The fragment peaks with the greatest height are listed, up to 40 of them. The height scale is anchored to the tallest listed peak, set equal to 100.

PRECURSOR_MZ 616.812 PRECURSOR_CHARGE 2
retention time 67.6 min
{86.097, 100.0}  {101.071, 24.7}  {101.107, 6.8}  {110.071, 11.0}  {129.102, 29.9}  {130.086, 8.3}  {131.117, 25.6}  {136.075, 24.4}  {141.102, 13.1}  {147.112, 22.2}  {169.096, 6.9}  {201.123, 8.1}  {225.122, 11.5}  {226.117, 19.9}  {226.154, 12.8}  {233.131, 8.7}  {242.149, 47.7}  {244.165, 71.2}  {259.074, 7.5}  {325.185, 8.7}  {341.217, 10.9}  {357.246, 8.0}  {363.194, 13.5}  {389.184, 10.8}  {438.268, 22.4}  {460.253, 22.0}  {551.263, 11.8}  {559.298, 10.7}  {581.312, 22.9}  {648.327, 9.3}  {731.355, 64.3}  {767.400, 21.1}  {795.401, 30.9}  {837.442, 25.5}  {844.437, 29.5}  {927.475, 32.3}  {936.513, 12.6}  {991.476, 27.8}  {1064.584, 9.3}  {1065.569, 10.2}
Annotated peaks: [(147.112, "y1"), (244.165, "y2"), (357.246, "y3"), (731.355, "y7"), (844.437, "y8"), (991.476, "y9"), (242.149, "b2"), (389.184, "b3"), (129.102, "y1-H2O"), (130.086, "y1-NH3"), (226.154, "y2-H2O"), (927.475, "y9-CH4SO"), (551.263, "y10-H2O 2+"), (225.122, "b2-NH3"), (325.185, "b3-CH4SO"), (438.268, "b4-CH4SO"), (86.097, "immonium L/I"), (101.071, "immonium Q"), (101.107, "immonium K")]
Likeliest peptide: IQM[Oxidation]IN[Deamidated]GSDLPK [highly likely]
Modified residues: oxidation on M3 and deamidation on N5 | Formula: C52H89N13O19S | Theoretical neutral mass: 1231.6118 Da | Backbone bonds with an ion: 6 of 10 | Protein match: Protein LTV1 homolog (LTV1, Q96GA3) | Measured neutral mass: 1231.609 Da

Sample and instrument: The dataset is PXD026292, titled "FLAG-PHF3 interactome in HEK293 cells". The sample was taken from Homo sapiens. Experimental condition: strain: HEK293T; material: cells (anti-FLAG immunoprecipitate); treatment: empty vector control; time: 48 h after transfection; extract: glycine eluate, trypsin digest. Digest: trypsin. Acquired on Q Exactive with HCD.